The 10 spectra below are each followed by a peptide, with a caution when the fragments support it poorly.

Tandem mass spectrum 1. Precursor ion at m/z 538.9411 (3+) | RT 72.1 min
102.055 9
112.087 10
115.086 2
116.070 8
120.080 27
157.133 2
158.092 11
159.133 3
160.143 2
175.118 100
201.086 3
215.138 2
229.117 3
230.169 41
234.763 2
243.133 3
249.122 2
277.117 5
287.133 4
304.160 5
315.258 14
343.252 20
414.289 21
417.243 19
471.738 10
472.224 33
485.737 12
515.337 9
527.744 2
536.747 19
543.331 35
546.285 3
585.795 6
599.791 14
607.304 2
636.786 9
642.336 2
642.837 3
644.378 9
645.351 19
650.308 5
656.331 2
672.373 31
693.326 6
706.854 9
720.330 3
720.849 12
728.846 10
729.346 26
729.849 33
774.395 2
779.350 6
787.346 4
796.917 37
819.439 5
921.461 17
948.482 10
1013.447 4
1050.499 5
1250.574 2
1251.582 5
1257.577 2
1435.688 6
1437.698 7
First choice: [+229.1629]-IAEEFEVELER, carrying a sodium ion in place of a proton (+21.982 Da) at an undetermined site
Probability: 90%
Labelled peaks: imm. E at 102.055 | imm. R-NH3 at 112.087 | imm. F at 120.080 | y1-NH3 at 158.092 | y1 at 175.118 | AE internal at 201.086 | EL-CO internal at 215.138 | VE internal at 229.117 | cleaved tag at 230.169 | EL internal at 243.133 | EF-CO internal at 249.122 | EF internal at 277.117 | y2-NH3 at 287.133 | y2 at 304.160 | a1 at 315.258 | b1 at 343.252 | b2 at 414.289 | y3 at 417.243 | y7²⁺ at 472.224 | a3 at 515.337 | y8-H2O²⁺ at 527.744 | y8²⁺ at 536.747 | b3 at 543.331 | y4 at 546.285 | y10²⁺ at 636.786 | a4 at 644.378 | y5 at 645.351 | b4 at 672.373 | y6-NH3 at 779.350 | b5 at 819.439

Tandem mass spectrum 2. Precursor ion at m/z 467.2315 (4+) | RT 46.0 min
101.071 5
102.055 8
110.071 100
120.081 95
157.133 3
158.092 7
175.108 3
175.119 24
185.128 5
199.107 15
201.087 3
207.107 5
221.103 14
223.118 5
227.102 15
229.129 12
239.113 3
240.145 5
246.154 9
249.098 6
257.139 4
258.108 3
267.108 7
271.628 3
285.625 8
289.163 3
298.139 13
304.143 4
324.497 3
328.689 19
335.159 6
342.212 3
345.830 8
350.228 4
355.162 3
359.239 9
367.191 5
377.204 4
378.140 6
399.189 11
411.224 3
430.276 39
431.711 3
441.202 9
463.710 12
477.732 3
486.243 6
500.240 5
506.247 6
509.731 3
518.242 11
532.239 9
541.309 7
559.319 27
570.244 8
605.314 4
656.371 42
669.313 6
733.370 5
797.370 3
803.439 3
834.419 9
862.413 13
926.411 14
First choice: M[+15.9949]RHEVQEHFPEALAR
Probability: 95%
Labelled peaks: imm. Q at 101.071 | imm. E at 102.055 | imm. H at 110.071 | imm. F at 120.081 | AL-CO internal at 157.133 | y1-NH3 at 158.092 | y1 at 175.119 | AL internal at 185.128 | PE-CO internal at 199.107 | EA internal at 201.087 | b3²⁺ at 221.103 | PE internal at 227.102 | y2-NH3 at 229.129 | HE-CO internal at 239.113 | b2-CH4SO at 240.145 | y2 at 246.154 | HE-H2O internal at 249.098 | QE internal at 258.108 | HE internal at 267.108 | b4²⁺ at 285.625 | PEA internal at 298.139 | b2 at 304.143 | y6²⁺ at 328.689 | b5²⁺ at 335.159 | y3-NH3 at 342.212 | b8³⁺ at 355.162 | y3 at 359.239 | b3-CH4SO at 377.204 | b6²⁺ at 399.189 | PEAL internal at 411.224 | y4 at 430.276 | b3 at 441.202 | b7²⁺ at 463.710 | b4-CH4SO at 506.247 | b8²⁺ at 532.239 | y5-H2O at 541.309 | y5 at 559.319 | b4 at 570.244 | b5-CH4SO at 605.314 | y6 at 656.371 | b5 at 669.313 | b6-CH4SO at 733.370 | b6 at 797.370 | y7 at 803.439 | b7-CH4SO at 862.413 | b7 at 926.411

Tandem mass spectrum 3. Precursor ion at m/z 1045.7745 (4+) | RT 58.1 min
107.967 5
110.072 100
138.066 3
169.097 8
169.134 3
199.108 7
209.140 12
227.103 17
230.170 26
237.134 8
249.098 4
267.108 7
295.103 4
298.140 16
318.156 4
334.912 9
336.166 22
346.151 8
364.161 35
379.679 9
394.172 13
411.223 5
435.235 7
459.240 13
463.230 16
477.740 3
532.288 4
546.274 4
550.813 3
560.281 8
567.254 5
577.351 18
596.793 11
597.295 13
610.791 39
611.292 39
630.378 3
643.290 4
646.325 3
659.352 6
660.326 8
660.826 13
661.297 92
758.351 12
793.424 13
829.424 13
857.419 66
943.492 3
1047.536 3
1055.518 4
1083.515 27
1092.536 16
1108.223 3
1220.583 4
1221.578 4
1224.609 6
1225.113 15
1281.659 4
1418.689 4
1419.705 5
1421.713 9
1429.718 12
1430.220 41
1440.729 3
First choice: [+229.1629]-NDSDPVPEHVPAELPEEK[+229.1629]TESPTQ[+0.9840]PSDTDK[+229.1629]NS as its M+2 isotope
Probability: 60%
Could also be: [+229.1629]-NDSDPVPEHVPAELPEEK[+229.1629]TESPTQPSDTDK[+229.1629]NS as its M+3 isotope 30%
A deamidated peptide is hard to tell from a heavier isotope of the unmodified one.
Labelled peaks for the leading candidate: imm. H at 110.072 | PA internal at 169.097 | PT internal at 199.108 | HV-CO internal at 209.140 | PE internal at 227.103 | cleaved tag at 230.170 | HV internal at 237.134 | EH-H2O internal at 249.098 | EH internal at 267.108 | PAE internal at 298.140 | PEH-H2O internal at 346.151 | PEH internal at 364.161 | PAEL internal at 411.223 | b2 at 459.240 | VPEH internal at 463.230 | b3 at 546.274 | PVPEH internal at 560.281 | y3 at 577.351 | b9²⁺ at 610.791 | y9²⁺ at 611.292 | b4-H2O at 643.290 | PVPEHV internal at 659.352 | b10²⁺ at 660.326 | b10²⁺+i at 660.826 | b4 at 661.297 | b5 at 758.351 | y5 at 793.424 | a6 at 829.424 | b6 at 857.419 | PEEK[+229.1629]TE internal at 943.492 | y15²⁺ at 1047.536 | a8 at 1055.518 | b8 at 1083.515 | y8 at 1092.536 | b9 at 1220.583 | y9 at 1221.578 | y18²⁺ at 1225.113 | y19²⁺ at 1281.659 | y22-NH3²⁺ at 1421.713 | y22²⁺ at 1430.220

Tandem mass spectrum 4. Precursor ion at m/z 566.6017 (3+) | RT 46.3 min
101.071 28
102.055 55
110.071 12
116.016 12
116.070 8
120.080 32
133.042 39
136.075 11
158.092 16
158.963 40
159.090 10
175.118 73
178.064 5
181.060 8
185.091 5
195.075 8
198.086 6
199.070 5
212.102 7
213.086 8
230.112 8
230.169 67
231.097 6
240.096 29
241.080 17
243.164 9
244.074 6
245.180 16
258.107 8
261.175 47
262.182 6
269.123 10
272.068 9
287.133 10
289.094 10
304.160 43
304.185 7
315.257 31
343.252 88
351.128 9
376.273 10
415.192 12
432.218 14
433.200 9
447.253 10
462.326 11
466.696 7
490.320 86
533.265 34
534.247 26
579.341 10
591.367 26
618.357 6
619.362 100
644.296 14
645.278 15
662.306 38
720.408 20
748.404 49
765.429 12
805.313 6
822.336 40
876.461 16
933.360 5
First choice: [+229.1629]-IFEEQC[+57.0215]QTQ[+0.9840]ER
Probability: 65%
Could also be: [+229.1629]-IFEEQC[+57.0215]Q[+0.9840]TQER 35%
Localization is not certain.
Labelled peaks for the leading candidate: imm. Q at 101.071 | imm. E at 102.055 | imm. F at 120.080 | imm. C(cam) at 133.042 | y1-NH3 at 158.092 | y1 at 175.118 | QT-H2O internal at 212.102 | TQ[+0.9840]-H2O internal at 213.086 | QT internal at 230.112 | cleaved tag at 230.169 | TQ[+0.9840] internal at 231.097 | EQ-H2O internal at 240.096 | EQ internal at 258.107 | y2-NH3 at 287.133 | QC[+57.0215] internal at 289.094 | y2 at 304.160 | a1 at 315.257 | b1 at 343.252 | y3-H2O at 415.192 | y3 at 433.200 | a2 at 462.326 | y7-H2O²⁺ at 466.696 | b2 at 490.320 | y4 at 534.247 | a3 at 591.367 | b3 at 619.362 | y5-H2O at 644.296 | y5-NH3 at 645.278 | y5 at 662.306 | a4 at 720.408 | b4 at 748.404 | y6-NH3 at 805.313 | y6 at 822.336 | b5 at 876.461 | y7-NH3 at 933.360

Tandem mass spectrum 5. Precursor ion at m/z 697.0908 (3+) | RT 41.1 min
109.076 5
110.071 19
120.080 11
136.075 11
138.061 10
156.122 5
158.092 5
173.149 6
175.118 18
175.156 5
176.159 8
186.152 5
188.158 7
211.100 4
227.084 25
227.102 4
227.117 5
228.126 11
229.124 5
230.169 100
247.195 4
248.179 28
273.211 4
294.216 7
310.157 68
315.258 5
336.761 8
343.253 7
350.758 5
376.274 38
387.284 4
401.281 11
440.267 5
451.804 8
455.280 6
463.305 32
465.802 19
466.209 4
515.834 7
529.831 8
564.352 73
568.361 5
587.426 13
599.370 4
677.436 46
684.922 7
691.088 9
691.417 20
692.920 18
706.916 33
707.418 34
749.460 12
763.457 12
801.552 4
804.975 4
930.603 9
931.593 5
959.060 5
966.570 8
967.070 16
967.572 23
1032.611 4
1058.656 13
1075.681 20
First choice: unidentified

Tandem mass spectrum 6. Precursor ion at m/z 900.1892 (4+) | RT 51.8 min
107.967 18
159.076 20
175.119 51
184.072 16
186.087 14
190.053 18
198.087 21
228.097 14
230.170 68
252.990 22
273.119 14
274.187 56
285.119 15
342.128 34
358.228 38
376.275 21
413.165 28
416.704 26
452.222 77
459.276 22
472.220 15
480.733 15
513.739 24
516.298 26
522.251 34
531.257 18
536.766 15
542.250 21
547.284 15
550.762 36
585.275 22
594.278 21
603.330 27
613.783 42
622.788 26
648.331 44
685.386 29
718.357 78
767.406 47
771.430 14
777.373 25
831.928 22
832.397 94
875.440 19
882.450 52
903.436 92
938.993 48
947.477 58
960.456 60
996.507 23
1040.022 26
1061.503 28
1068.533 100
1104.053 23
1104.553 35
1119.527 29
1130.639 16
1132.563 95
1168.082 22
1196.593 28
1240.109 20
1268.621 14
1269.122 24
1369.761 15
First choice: [+229.1629]-QTGSDNAGTGSGAGAGSDITEGK[+229.1629]GDAVETGSEVR as its M+1 isotope
Probability: 99%
Labelled peaks: TG internal at 159.076 | y1 at 175.119 | NA internal at 186.087 | cleaved tag at 230.170 | GSGA internal at 273.119 | y2 at 274.187 | b1 at 358.228 | b2 at 459.276 | b3 at 516.298 | y5 at 547.284 | b4 at 603.330 | y6 at 648.331 | b5 at 718.357 | y13²⁺ at 767.406 | y7 at 777.373 | y14²⁺ at 831.928 | b6 at 832.397 | a7 at 875.440 | y15²⁺ at 882.450 | b7 at 903.436 | y16²⁺ at 938.993 | y9 at 947.477 | b8 at 960.456 | y17²⁺ at 996.507 | y18²⁺ at 1040.022 | b9 at 1061.503 | y19²⁺ at 1068.533 | y20²⁺ at 1104.053 | y20²⁺+i at 1104.553 | y11 at 1119.527 | y21²⁺ at 1132.563 | y22²⁺ at 1168.082 | y23²⁺ at 1196.593 | y24²⁺ at 1240.109 | y25²⁺ at 1268.621 | y25²⁺+i at 1269.122

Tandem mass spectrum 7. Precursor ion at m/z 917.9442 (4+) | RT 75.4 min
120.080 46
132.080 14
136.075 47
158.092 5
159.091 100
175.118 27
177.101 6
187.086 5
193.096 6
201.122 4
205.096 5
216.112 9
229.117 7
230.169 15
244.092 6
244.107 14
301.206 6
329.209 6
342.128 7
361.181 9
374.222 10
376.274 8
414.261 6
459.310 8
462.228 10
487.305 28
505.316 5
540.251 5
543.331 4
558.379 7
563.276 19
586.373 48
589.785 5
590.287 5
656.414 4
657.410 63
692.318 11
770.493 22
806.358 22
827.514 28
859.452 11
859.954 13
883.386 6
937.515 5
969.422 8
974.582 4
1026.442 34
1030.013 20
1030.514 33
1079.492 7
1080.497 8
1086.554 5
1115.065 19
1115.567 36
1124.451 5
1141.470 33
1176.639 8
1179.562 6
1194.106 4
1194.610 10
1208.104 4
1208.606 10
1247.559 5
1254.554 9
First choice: [+229.1629]-GSLVALGFSDGQEARPEDIGWLN[+0.9840]GYNETTGER
Probability: 90%
Labelled peaks: imm. F at 120.080 | imm. Y at 136.075 | y1-NH3 at 158.092 | imm. W at 159.091 | y1 at 175.118 | GF-CO internal at 177.101 | SL internal at 201.122 | GF internal at 205.096 | GW-CO internal at 216.112 | DI internal at 229.117 | cleaved tag at 230.169 | NE internal at 244.092 | GW internal at 244.107 | PED internal at 342.128 | y3 at 361.181 | b2 at 374.222 | a3 at 459.310 | y4 at 462.228 | b3 at 487.305 | a4 at 558.379 | y5 at 563.276 | b4 at 586.373 | b5 at 657.410 | y6 at 692.318 | b6 at 770.493 | y7 at 806.358 | b7 at 827.514 | b15²⁺ at 859.452 | b15²⁺+i at 859.954 | y8 at 969.422 | b8 at 974.582 | y9 at 1026.442 | b18²⁺ at 1030.013 | b18²⁺+i at 1030.514 | b19²⁺ at 1086.554 | b20²⁺ at 1115.065 | b20²⁺+i at 1115.567 | y10-NH3 at 1124.451 | y10 at 1141.470 | b10 at 1176.639 | b21²⁺ at 1208.104 | b21²⁺+i at 1208.606 | y11 at 1254.554

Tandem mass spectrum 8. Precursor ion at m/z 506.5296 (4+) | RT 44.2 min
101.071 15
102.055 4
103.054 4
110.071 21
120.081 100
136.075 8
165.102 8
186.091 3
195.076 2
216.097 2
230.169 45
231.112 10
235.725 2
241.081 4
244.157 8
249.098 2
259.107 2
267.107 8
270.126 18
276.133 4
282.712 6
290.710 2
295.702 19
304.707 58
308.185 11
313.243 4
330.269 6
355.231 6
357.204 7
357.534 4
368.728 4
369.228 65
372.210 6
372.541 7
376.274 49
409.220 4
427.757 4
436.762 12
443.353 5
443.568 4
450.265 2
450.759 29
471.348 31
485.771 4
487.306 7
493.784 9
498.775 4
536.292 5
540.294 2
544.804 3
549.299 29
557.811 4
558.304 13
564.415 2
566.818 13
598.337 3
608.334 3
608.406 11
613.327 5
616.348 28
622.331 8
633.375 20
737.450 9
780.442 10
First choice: [+229.1629]-KLHEYNTQFQEK[+229.1629]
Probability: 60%
Could also be: K[+229.1629]LHEYNTQFQEK[+229.1629] 35%
Localization is not certain.
Labelled peaks for the leading candidate: imm. Q at 101.071 | imm. E at 102.055 | imm. H at 110.071 | imm. F at 120.081 | imm. Y at 136.075 | NT internal at 216.097 | cleaved tag at 230.169 | y2-H2O²⁺ at 244.157 | HE-H2O internal at 249.098 | HE internal at 267.107 | QF internal at 276.133 | b3-H2O²⁺ at 295.702 | b3²⁺ at 304.707 | y3-H2O²⁺ at 308.185 | a1 at 330.269 | b4²⁺ at 369.228 | b7³⁺ at 372.541 | y1 at 376.274 | a2 at 443.353 | b5²⁺ at 450.759 | b2 at 471.348 | y2-H2O at 487.306 | b6-H2O²⁺ at 498.775 | b7-H2O²⁺ at 549.299 | b7²⁺ at 558.304 | b3 at 608.406 | b8-H2O²⁺ at 613.327 | y3-NH3 at 616.348 | b8²⁺ at 622.331 | y3 at 633.375 | b4 at 737.450 | y4 at 780.442

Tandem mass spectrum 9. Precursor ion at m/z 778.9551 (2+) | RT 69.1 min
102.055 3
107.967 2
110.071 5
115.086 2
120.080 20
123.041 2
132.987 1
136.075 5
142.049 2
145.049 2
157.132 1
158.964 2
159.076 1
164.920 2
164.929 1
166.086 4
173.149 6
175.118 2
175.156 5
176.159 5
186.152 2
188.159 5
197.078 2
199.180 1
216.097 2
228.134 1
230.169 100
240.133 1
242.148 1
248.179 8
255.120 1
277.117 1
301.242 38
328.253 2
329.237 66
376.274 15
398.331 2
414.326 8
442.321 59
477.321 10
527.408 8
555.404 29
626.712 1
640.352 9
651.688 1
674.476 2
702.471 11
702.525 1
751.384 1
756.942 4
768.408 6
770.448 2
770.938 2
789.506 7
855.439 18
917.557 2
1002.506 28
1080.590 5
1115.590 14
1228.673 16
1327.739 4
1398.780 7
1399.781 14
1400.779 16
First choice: [+229.1629]-VLIFSQM[+31.9898]TK[+229.1629]
Probability: 90%
Labelled peaks: imm. F at 120.080 | SQ internal at 216.097 | cleaved tag at 230.169 | a1 at 301.242 | b1 at 329.237 | y1 at 376.274 | a2 at 414.326 | b2 at 442.321 | y2 at 477.321 | a3 at 527.408 | b3 at 555.404 | y3 at 640.352 | a4 at 674.476 | b4 at 702.471 | y4-NH3 at 751.384 | y4 at 768.408 | precursor-NH3²⁺ at 770.448 | b5 at 789.506 | y5 at 855.439 | b6 at 917.557 | y6 at 1002.506 | b7 at 1080.590 | y7 at 1115.590 | y8 at 1228.673

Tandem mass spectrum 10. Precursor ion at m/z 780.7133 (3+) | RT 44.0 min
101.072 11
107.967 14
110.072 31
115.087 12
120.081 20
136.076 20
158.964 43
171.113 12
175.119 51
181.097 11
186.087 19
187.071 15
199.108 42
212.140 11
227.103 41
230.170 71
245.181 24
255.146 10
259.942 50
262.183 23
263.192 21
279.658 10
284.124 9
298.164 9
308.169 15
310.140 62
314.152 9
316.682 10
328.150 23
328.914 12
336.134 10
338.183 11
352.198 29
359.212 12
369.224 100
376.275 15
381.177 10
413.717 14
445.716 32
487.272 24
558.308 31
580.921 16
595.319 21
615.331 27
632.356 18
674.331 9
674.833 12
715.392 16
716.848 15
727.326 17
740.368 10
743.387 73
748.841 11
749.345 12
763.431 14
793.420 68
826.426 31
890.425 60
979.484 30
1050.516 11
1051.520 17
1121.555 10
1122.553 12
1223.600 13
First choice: [+229.1629]-EQAGQM[+15.9949]PETAAGEPTPEPPR as its M+2 isotope
Probability: 99%
Labelled peaks: imm. Q at 101.072 | y1 at 175.119 | cleaved tag at 230.170 | y2-NH3 at 255.146 | GEP internal at 284.124 | y5²⁺ at 298.164 | PET-H2O internal at 310.140 | PET internal at 328.150 | y3-NH3 at 352.198 | b1 at 359.212 | y3 at 369.224 | b2 at 487.272 | b3 at 558.308 | y5 at 595.319 | b4 at 615.331 | a5 at 715.392 | b5 at 743.387 | y7 at 793.420 | b6-CH4SO at 826.426 | b6 at 890.425 | y9 at 979.484 | y10 at 1050.516 | y10+i at 1051.520 | y11 at 1121.555 | y11+i at 1122.553

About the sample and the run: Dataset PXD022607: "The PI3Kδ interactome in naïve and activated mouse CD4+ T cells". Source organism: Mus musculus. Sample details: material: CD4+ T cell blasts; extract: streptavidin affinity purification; mixed: p110δ-AviTag vs control pull-down, unstimulated vs TCR-stimulated. For digestion, trypsin was used. MS2 spectra: HCD, acquired on Q Exactive Plus.